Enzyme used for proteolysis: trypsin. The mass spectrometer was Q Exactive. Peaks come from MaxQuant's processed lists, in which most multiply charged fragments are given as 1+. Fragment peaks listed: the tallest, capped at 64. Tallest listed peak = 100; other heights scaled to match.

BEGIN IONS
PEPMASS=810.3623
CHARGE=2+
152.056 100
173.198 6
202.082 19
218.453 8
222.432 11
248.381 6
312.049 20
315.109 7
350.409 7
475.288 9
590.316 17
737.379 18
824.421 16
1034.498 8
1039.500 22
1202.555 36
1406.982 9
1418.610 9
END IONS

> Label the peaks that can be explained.
475.288 (y5) | 590.316 (y6) | 737.379 (y7) | 824.421 (y8) | 1039.500 (y10) | 1202.555 (y11) | 202.082 (b2)

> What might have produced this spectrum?
NSSEYSQSFN[+0.9840]GSIAK (high)

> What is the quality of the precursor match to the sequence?
The error is -0.6 ppm, given a calculated m/z of 810.3628.

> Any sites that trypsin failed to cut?
There are none.